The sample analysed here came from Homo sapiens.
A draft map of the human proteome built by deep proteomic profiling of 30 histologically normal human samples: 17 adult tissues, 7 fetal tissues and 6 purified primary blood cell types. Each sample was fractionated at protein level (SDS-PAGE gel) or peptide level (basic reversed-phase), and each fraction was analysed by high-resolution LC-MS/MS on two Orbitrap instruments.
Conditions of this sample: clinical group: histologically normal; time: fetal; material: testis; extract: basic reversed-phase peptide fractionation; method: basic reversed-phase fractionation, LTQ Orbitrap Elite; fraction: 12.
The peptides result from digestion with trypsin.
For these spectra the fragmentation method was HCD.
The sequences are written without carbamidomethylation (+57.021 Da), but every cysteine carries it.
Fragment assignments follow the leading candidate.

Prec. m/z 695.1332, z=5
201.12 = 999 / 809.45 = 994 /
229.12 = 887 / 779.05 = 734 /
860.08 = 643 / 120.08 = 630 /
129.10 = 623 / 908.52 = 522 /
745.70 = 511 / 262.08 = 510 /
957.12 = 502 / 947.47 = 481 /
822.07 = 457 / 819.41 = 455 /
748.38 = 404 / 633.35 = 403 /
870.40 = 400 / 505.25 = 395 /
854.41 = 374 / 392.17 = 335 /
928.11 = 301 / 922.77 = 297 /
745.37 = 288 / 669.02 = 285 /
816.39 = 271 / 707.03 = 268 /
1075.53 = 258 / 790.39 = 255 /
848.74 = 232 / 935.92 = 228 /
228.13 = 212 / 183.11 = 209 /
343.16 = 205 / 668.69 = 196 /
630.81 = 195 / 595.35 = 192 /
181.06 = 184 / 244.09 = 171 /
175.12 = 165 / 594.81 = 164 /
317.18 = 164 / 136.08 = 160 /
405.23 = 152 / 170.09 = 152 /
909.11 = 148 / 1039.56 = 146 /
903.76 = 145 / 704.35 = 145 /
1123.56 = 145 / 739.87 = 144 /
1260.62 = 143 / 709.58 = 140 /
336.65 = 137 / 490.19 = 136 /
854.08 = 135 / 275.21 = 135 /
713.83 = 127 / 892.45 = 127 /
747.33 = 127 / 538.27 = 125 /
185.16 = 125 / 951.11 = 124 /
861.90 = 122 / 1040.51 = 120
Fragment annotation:
- 175.12: y1 +R
- 392.17: y3 +GC
- 505.25: y4 +L
- 633.35: y5 +K
- 317.18: y5++
- 748.38: y6 +D
- 819.41: y7 +A
- 947.47: y8 +Q
- 1075.53: y9 +Q
- 538.27: y9++
- 594.81: y10++ +L
- 668.69: y17+++
- 707.03: y18+++ +D
- 745.37: y19+++ +D
- 779.05: y20+++ +T
- 822.07: y21+++ +E
- 860.08: y22+++ +N
- 909.11: y23+++ +F
- 928.11: y24+++ +G
- 957.12: y25+++ +S
- 229.12: b2 +ID
- 747.33: b7
- 201.12: a2
- 228.13: int. IN
- 244.09: int. NE
- 262.08: int. NM[Oxidation]
- 343.16: int. DIN
- 490.19: int. DINM[Oxidation]
- 120.08: imm(F)
- 669.02: y17+++ isotope
- 745.70: y19+++ isotope
Candidate sequences:
#1 IDINM[Oxidation]SGFNETDDLKRAESMLQQADKLGCR (55%)
#2 IDINMSGFNETDDLKRAESM[Oxidation]LQQADKLGCR (40%)
Localization is not certain.
Source protein: Plastin-3 (PLS3, P13797) | Residues: 321-350 | Precursor neutral mass: 3470.630 Da